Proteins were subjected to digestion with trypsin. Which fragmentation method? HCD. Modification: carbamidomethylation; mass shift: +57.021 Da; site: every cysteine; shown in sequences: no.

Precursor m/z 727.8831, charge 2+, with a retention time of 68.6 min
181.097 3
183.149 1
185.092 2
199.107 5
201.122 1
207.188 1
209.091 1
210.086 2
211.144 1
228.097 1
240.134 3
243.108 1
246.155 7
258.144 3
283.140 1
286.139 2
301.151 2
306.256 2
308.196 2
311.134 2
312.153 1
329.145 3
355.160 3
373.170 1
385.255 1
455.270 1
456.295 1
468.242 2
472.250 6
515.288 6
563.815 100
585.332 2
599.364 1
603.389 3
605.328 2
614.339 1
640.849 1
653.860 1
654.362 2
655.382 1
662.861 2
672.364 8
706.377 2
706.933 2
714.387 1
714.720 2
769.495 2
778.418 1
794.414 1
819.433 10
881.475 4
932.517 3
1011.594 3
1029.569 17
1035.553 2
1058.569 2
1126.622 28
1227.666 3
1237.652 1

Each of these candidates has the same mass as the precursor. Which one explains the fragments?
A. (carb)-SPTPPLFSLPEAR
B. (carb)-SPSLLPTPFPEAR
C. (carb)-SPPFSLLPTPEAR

A, (carb)-SPTPPLFSLPEAR.

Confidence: almost certain, 99%
Fragment annotation:
  246.155 y2
  472.250 y4
  585.332 y5
  672.364 y6
  819.433 y7
  932.517 y8
  1029.569 y9
  515.288 y9++
  1126.622 y10
  563.815 y10++
  1227.666 y11
  614.339 y11++
  662.861 y12++
  228.097 b2
  329.145 b3
  605.328 y11-H2O++
  653.860 y12-H2O++
  210.086 b2-H2O
  311.134 b3-H2O
  301.151 a3
  181.097 int PT-H2O
  183.149 int PL-CO
  199.107 int PT
  201.122 int SL
  211.144 int PL
  308.196 int PPL
  655.382 int PPLFSL
  654.362 y12-H2O++ isotope